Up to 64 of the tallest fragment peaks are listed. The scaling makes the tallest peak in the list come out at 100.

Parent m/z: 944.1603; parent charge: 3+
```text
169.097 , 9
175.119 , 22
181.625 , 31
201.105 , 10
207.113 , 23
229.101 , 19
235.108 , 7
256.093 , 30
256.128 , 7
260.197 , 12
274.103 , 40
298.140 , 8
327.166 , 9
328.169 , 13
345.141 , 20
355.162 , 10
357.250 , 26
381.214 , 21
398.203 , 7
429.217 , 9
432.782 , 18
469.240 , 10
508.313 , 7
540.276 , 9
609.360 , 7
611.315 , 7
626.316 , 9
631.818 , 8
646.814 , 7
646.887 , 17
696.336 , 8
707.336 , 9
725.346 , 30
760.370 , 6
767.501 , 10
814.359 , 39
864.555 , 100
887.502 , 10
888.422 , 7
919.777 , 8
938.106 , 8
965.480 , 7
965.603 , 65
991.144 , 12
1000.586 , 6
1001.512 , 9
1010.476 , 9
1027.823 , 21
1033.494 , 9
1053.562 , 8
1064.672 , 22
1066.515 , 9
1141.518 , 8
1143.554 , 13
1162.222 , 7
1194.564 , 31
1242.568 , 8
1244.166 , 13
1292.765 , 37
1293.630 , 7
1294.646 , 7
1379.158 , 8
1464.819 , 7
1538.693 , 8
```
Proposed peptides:
* DSAAPSPVPAADSLSGDPMVTPPISLPLK | 0.90
Modified residues: none
Elemental formula: C125H204N30O42S
Theoretical neutral mass: 2829.4470 Da
Error: +4.3 ppm
Matched intensity: 57%
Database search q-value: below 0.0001
Precursor neutral mass: 2829.459 Da
Annotated peaks:
- 864.555: y8
- 965.603: y9
- 274.103: b3
- 1292.765: y12
- 256.093: b3-H2O
- 725.346: b8
- 357.250: y3
- 1064.672: y10
- 381.214: PSPV internal
- 345.141: b4
- 229.101: PM internal
- 432.782: y8++
- 646.887: y12++
- 328.169: PMV internal
- 260.197: y2
- 355.162: PAAD internal
- 201.105: PM-CO internal
- 767.501: y7
- 429.217: PMVT internal
- 707.336: b8-H2O
- 169.097: AP internal
- 327.166: SAAP internal
- 1053.562: y21++
- 1538.693: b17
- 1464.819: y14
- 508.313: PPISL internal
- 256.128: APS internal
Probably mixed in: VLDFEHFLPMLQTVAK, charge 2, m/z 944.51; its peaks: y8 887.502, b7 888.422, y9 1000.586, b8 1001.512

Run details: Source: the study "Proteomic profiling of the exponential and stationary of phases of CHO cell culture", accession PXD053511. The sample originates from Cricetulus griseus. A non-antibody-producing CHO-K1GS cell line was grown in shake flasks to compare the proteome of exponential and stationary growth phases. Cells were harvested at 96 h (exponential, n = 4 flasks) and at 168 h (stationary, n = 4 flasks) after seeding. The sample: strain: CHO-K1GS (non-antibody producing); material: cell pellet; medium: CD FortiCHO with 4 mM L-glutamine; treatment: cycloheximide before harvest; dose: 100 µg/ml for 5 min; time: 96 h (exponential phase). Enzyme used for proteolysis: trypsin. Mass spectrometer: Orbitrap Eclipse. Fragmentation method: HCD.